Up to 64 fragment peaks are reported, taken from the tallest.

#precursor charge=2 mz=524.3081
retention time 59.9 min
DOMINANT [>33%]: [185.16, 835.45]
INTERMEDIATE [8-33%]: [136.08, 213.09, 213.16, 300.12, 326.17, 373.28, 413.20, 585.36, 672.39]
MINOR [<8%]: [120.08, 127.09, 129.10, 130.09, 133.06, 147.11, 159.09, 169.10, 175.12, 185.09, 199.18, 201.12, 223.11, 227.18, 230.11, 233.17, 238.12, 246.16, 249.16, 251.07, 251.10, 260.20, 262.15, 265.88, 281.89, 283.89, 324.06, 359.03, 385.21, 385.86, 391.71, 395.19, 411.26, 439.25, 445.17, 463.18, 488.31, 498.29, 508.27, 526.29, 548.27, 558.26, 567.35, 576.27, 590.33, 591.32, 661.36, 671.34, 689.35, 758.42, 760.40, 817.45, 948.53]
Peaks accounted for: y1 147.11, y2 260.20, y3 373.28, y4 488.31, y5 585.36, y6 672.39, y7 835.45, y8 948.53, b2 213.16, y1-18 129.10, y1-17 130.09, y5-18 567.35, y7-18 817.45, a2 185.16, int. SP 185.09, int. LL-28 199.18, int. PD 213.09, int. YS-28 223.11, int. LL 227.18, int. YS 251.10, int. SPD 300.12, int. PDL 326.17, int. SPDL 413.20, int. PDLL 439.25, int. YSPD 463.18, imm(Y) 136.08
Proposed peptides:
* VIYSPDLLK, 99%
Molecular formula: C50H82N10O14
Explained intensity: 74%
Cleavages seen: 8 of 8
Species: Salpingoeca rosetta
Stretches of unproven order: none

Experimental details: The study examines the function and protein binding partners of the bacterial sulfonolipid IOR-1A, an inhibitor of rosette formation in the choanoflagellate Salpingoeca rosetta. Synthetic photoaffinity IOR probes were applied to live cells or lysates of S. rosetta and of the bacteria Algoriphagus machipongonensis and Echinicola pacifica. After UV crosslinking, probe-bound proteins were enriched and identified by chemical proteomics. The digest was prepared with trypsin.